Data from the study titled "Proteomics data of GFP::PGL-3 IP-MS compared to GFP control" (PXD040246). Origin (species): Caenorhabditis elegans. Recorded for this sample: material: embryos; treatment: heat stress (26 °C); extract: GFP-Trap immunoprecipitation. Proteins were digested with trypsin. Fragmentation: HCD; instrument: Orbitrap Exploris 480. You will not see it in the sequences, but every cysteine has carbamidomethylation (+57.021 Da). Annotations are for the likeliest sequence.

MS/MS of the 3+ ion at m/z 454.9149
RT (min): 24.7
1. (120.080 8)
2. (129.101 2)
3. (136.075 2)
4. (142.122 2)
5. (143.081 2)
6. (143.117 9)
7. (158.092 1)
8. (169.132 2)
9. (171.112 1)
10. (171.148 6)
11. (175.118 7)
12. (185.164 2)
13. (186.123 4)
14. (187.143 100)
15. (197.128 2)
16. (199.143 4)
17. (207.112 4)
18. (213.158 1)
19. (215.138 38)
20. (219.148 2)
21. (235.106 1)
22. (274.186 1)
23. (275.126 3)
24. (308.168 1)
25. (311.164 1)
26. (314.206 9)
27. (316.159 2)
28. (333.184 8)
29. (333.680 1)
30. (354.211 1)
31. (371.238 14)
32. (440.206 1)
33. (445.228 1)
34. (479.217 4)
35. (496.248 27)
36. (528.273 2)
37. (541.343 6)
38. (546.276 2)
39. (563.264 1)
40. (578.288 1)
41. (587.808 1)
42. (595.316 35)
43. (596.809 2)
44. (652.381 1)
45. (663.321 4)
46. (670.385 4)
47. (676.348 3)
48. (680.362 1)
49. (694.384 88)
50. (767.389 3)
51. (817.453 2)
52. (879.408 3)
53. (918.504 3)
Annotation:
- 175.118: y1 +R
- 274.186: y2 +V
- 371.238: y3 +P
- 186.123: y3 2+
- 541.343: y5 +GL
- 670.385: y6 +E
- 817.453: y7 +F
- 918.504: y8 +T
- 596.809: y10 2+ +HH
- 171.112: b2 +AV
- 308.168: b3 +H
- 445.228: b4 +H
- 546.276: b5 +T
- 879.408: b8 +FEG
- 440.206: b8 2+
- 158.092: y1-NH3
- 354.211: y3-NH3
- 587.808: y10-H2O 2+
- 143.117: a2
- 120.080: imm F
Proposed peptide: AVHHTFEGLPVR, very high, 99%
Mass error: +1.8 ppm | Cleavages seen: 10 of 11 | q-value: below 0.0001 | Organism: Caenorhabditis elegans | Precursor neutral mass: 1361.723 Da